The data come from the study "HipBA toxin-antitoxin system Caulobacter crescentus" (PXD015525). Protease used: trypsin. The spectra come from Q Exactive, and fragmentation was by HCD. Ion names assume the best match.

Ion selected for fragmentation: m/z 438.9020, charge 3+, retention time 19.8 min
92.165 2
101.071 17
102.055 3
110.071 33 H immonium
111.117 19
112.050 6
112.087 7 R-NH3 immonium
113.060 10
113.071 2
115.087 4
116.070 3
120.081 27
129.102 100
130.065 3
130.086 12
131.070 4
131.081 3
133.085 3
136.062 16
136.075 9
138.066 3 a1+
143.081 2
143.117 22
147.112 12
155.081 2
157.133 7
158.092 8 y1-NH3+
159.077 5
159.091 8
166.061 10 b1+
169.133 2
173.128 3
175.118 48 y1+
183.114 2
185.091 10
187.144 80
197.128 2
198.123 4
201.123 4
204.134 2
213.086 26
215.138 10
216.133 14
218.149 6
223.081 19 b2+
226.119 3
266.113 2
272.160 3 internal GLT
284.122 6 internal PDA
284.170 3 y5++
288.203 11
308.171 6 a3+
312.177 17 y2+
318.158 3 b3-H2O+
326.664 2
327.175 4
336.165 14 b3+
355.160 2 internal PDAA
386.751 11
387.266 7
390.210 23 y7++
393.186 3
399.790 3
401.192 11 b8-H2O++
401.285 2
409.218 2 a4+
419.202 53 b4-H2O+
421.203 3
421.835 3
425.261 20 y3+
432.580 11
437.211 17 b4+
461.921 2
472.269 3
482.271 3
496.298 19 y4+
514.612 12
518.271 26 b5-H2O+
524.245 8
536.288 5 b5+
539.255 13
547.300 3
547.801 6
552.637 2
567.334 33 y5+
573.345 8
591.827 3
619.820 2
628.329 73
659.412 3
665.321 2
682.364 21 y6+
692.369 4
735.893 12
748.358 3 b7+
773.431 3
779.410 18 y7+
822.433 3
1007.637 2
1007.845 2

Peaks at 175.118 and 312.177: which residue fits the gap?
A difference of 137.059 is observed; it matches histidine (H), residue mass 137.059.

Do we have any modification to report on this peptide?
Yes, this peptide carries formylation on the N-terminus.

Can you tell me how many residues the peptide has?
Residue count: 12.

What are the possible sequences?
(fo)-HGLTVPDAALHR
Match probability: 85%
Also possible: something else, 15%